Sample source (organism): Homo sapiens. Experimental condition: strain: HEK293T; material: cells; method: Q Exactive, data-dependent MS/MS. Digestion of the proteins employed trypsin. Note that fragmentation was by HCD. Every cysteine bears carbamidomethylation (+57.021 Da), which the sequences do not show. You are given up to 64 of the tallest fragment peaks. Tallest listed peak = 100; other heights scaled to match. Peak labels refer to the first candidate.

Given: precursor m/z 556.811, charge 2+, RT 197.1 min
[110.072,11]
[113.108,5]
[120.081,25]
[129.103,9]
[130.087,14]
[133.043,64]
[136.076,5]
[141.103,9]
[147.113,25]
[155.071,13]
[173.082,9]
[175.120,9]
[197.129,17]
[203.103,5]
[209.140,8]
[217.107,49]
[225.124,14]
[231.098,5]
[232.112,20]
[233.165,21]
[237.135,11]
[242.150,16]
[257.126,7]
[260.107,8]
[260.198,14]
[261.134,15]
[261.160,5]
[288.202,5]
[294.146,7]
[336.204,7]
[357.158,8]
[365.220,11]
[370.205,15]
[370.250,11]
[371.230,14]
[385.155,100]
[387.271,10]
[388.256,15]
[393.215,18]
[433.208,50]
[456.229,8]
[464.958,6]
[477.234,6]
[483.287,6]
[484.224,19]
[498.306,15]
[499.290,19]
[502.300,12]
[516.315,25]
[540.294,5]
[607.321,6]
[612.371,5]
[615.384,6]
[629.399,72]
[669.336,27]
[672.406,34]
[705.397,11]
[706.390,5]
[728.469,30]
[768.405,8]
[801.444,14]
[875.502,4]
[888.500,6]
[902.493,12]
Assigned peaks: 147.11: y1, 260.20: y2, 388.26: y3, 516.32: y4, 629.40: y5, 728.47: y6, 888.50: y7, 225.12: b2, 385.16: b3, 484.22: b4, 129.10: y1-H2O, 130.09: y1-NH3, 371.23: y3-NH3, 498.31: y4-H2O, 499.29: y4-NH3, 612.37: y5-NH3, 197.13: a2, 357.16: a3, 456.23: a4, 133.04: imm. C(cam)
Match: [-17.0265]-QLCVLQQLK
Est. probability: 0.99
Runners-up: none found
Formula: C49H85N13O14S | Matched intensity: 47% | Cleavages seen: 7 of 8 | Organism: Homo sapiens | Measured neutral mass: 1111.607 Da | Order taken from the database: Q1-L2